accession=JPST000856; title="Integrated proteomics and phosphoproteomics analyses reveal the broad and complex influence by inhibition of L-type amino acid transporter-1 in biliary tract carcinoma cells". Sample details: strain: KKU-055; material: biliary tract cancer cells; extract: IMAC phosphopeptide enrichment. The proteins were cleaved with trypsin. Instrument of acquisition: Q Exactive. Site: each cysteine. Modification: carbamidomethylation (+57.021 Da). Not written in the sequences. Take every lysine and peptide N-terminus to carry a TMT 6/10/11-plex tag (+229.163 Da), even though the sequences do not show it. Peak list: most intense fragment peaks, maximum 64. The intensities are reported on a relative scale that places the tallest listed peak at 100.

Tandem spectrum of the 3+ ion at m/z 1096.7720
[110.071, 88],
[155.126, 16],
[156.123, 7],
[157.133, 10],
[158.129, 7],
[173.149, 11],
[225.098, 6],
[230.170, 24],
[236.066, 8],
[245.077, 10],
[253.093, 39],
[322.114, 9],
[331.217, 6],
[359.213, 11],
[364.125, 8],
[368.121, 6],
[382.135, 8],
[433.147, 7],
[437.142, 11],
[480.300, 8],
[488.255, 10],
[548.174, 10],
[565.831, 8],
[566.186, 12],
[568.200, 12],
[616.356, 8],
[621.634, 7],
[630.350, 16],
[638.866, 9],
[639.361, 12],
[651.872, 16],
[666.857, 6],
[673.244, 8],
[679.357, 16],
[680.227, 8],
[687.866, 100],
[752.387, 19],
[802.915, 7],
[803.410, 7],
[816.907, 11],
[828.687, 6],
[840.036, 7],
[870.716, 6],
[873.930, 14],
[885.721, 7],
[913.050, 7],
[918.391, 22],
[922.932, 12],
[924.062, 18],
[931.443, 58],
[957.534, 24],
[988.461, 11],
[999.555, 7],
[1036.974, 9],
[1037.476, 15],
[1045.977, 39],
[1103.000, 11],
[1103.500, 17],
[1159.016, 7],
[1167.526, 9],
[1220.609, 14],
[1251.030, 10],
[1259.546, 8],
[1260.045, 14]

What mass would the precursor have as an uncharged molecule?
It comes to 3287.294 Da, via (m/z − 1.00728) × 3.

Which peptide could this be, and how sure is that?
- EEKREEDEENDNDNES(ph)DHDEADS (firm)

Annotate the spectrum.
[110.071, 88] imm H,
[155.126, 16] none,
[156.123, 7] none,
[157.133, 10] none,
[158.129, 7] none,
[173.149, 11] none,
[225.098, 6] int DH-CO,
[230.170, 24] intact tag,
[236.066, 8] none,
[245.077, 10] int ED,
[253.093, 39] int DH,
[322.114, 9] none,
[331.217, 6] a1,
[359.213, 11] b1,
[364.125, 8] int HDE-H2O,
[368.121, 6] int DHD,
[382.135, 8] int HDE,
[433.147, 7] none,
[437.142, 11] none,
[480.300, 8] none,
[488.255, 10] b2,
[548.174, 10] none,
[565.831, 8] b5++,
[566.186, 12] none,
[568.200, 12] none,
[616.356, 8] none,
[621.634, 7] none,
[630.350, 16] b6++,
[638.866, 9] none,
[639.361, 12] none,
[651.872, 16] none,
[666.857, 6] none,
[673.244, 8] y6,
[679.357, 16] b7-NH3++,
[680.227, 8] none,
[687.866, 100] b7++,
[752.387, 19] b8++,
[802.915, 7] none,
[803.410, 7] none,
[816.907, 11] b9++,
[828.687, 6] none,
[840.036, 7] none,
[870.716, 6] none,
[873.930, 14] b10++,
[885.721, 7] none,
[913.050, 7] none,
[918.391, 22] none,
[922.932, 12] b11-NH3++,
[924.062, 18] none,
[931.443, 58] b11++,
[957.534, 24] none,
[988.461, 11] b12++,
[999.555, 7] none,
[1036.974, 9] b13-H2O++,
[1037.476, 15] b13-H2O++ isotope,
[1045.977, 39] b13++,
[1103.000, 11] b14++,
[1103.500, 17] b14++ isotope,
[1159.016, 7] b15-NH3++,
[1167.526, 9] b15++,
[1220.609, 14] none,
[1251.030, 10] b16++,
[1259.546, 8] b17-H3PO4++,
[1260.045, 14] b17-H3PO4++ isotope

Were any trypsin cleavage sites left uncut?
The enzyme failed to cut after K3 and R4, giving a count of 2.

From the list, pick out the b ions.
b1, b2, b5, b6, b7, b8, b9, b10, b11, b12, b13, b14, b15 and b16.

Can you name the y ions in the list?
y6.